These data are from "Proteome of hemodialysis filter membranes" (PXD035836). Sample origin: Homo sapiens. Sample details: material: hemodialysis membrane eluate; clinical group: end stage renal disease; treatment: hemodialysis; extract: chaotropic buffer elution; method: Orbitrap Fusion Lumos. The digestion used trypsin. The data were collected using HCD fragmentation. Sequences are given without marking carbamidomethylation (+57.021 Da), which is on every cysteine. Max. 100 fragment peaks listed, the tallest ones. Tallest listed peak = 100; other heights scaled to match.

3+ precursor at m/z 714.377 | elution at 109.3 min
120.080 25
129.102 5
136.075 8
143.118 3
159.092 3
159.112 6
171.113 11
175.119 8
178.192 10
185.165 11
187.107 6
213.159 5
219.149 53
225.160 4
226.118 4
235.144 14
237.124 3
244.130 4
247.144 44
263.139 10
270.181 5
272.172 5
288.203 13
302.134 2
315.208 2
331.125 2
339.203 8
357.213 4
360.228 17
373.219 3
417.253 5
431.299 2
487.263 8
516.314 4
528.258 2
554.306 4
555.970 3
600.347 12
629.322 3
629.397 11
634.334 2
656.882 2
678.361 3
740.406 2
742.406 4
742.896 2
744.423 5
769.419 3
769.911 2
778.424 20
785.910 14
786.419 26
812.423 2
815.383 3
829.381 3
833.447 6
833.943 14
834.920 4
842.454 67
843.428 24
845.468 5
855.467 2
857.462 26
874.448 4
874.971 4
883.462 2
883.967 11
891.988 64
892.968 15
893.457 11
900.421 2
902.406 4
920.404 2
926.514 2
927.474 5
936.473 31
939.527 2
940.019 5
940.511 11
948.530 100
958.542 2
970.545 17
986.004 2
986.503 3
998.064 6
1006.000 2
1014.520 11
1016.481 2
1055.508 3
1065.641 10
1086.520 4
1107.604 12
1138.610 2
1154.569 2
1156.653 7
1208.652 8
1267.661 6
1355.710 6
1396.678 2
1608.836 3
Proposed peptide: LGVSVDSQFTHLAWINTPR 99%
Modifications: none | Explained intensity: 30% | Cleavages seen: 16 of 18 | From protein: Peroxiredoxin-2 (PRDX2, P32119) | Position in protein: 73-91 | Species: Homo sapiens | Neutral mass: 2140.109 Da | Order not shown by the fragments: S7-F9
Identified fragments:
936.473  y16²⁺
857.462  y7
786.419  y6
120.080  imm. F
843.428  y14²⁺
970.545  y8
785.910  y13²⁺
1107.604  y9
600.347  y5
1014.520  y18²⁺
171.113  b2
1208.652  y10
487.263  y4
175.119  y1
339.203  b4-H2O
270.181  b3
272.172  y2
927.474  y16-H2O²⁺
357.213  b4
554.306  y9²⁺
244.130  internal-GVS
226.118  internal-GVS-H2O
986.503  y17²⁺+i
143.118  a2
159.092  imm. W
373.219  y3
331.125  internal-DSQ
986.004  y17²⁺
1006.000  y18-NH3²⁺
302.134  internal-SVD